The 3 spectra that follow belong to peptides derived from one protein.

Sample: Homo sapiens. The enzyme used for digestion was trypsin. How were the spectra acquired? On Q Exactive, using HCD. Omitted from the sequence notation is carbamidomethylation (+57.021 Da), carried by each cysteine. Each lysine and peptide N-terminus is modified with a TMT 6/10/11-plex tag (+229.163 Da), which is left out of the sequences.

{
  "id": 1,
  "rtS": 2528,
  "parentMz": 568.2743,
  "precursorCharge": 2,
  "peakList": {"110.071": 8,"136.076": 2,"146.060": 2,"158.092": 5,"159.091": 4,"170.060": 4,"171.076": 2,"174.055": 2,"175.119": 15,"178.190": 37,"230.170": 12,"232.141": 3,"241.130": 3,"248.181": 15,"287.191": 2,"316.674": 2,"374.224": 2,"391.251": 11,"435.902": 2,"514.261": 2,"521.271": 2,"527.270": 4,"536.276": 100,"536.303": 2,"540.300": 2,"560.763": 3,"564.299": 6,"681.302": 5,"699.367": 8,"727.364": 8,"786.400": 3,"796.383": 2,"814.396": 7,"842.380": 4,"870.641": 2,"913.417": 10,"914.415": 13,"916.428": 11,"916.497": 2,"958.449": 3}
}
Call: GSW[Trp->Kynurenin]YSM[Oxidation]R (0.90)
Annotation:
136.08 Y immonium
158.09 y1-NH3
159.09 W immonium
175.12 y1
230.17 intact tag
287.19 b1
374.22 b2
536.28 prec-CH4SO++
536.30 a3
564.30 b3
699.37 a4
727.36 b4
786.40 a5
796.38 b5-H2O
814.40 b5

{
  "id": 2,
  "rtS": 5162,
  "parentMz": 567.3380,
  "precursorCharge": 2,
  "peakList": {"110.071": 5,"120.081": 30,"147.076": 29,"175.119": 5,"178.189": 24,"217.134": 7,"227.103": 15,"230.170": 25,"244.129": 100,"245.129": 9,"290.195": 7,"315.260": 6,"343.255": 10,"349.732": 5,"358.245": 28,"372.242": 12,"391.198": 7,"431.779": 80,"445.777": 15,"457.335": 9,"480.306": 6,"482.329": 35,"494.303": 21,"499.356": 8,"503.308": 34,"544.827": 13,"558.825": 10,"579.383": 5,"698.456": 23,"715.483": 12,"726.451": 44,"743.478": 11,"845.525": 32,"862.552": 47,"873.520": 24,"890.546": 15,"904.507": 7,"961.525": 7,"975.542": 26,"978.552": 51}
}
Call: IRPFFPQ (0.98)
Annotation:
120.08 F immonium
147.08 y1
217.13 internal-PF-CO
227.10 y2-NH3
230.17 intact tag
244.13 y2
245.13 internal-PF
315.26 a1
343.26 b1
372.24 b4++
391.20 y3
445.78 b5++
482.33 b2-NH3
494.30 b6++
499.36 b2
558.83 prec-NH3++
579.38 b3-NH3
715.48 a4
726.45 b4-NH3
743.48 b4
862.55 a5
873.52 b5-NH3
890.55 b5

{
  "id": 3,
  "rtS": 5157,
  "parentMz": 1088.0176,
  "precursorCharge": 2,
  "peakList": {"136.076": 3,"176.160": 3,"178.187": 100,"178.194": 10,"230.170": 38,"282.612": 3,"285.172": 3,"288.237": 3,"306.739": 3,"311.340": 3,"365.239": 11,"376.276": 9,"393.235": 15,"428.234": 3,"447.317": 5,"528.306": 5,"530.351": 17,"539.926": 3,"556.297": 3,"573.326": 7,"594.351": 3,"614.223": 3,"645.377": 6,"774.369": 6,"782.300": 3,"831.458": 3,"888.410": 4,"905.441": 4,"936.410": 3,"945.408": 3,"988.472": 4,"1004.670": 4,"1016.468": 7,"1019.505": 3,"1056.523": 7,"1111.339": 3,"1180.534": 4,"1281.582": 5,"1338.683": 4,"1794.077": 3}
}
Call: YYW[Dioxidation]GGQYTWDM[Oxidation]AK (0.90)
Annotation:
136.08 Y immonium
230.17 intact tag
365.24 a1
376.28 y1
393.24 b1
447.32 y2
528.31 a2
530.35 y3-CH4SO
556.30 b2
594.35 y3
645.38 y4-CH4SO
774.37 b3
831.46 y5-CH4SO
888.41 b5
988.47 a6
1016.47 b6

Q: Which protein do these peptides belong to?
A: Fibrinogen beta chain (FGB, P02675).

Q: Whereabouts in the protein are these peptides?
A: YYWGGQYTWDMAK (446-458), GSWYSMR (472-478), IRPFFPQ (484-490).

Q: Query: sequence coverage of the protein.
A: Covered: 27 of 491 residues = 5%.